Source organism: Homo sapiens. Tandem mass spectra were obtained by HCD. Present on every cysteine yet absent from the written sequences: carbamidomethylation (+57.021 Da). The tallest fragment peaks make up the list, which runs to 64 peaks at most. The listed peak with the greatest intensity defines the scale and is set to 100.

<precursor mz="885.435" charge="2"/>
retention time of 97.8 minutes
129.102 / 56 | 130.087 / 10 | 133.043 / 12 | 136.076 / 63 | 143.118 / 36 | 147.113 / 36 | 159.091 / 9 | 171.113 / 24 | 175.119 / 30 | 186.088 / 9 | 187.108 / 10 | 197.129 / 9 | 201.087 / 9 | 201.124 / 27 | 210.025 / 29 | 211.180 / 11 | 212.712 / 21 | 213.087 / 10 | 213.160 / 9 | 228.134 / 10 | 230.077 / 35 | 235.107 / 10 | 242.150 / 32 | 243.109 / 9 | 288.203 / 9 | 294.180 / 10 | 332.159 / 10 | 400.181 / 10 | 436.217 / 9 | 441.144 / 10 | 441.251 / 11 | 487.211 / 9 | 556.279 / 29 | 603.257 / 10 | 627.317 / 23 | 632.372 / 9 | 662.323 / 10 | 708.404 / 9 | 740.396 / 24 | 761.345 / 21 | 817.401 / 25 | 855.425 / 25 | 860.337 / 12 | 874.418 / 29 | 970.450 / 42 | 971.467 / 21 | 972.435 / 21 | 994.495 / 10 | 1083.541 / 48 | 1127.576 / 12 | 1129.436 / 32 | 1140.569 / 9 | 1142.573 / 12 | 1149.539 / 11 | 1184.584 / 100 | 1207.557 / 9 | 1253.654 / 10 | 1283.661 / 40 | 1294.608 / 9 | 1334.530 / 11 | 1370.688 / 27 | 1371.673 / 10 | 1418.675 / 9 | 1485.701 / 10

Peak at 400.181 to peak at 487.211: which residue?
The residue mass of serine (S) is 87.032, which matches the gap of 87.030.

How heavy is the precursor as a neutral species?
Neutral mass: 1768.855 Da; formula: (m/z − 1.00728) × 2.

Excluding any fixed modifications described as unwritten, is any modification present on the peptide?
None.

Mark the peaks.
y1 147.113, y2 294.180, y3 441.251, y4 556.279, y5 627.317, y6 740.396, y7 855.425, y8 970.450, y9 1083.541, y10 1184.584, y11 1283.661, y12 1370.688, y13 1485.701, b2 171.113, b4 400.181, b5 487.211, y1-H2O 129.102, y1-NH3 130.087, a2 143.118, int SV 187.108, int VT 201.124, int LN 228.134, int ND 230.077

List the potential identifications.
GLNDSVTLDDLADFFK
P(correct): 0.99
Alternative assignments: n/a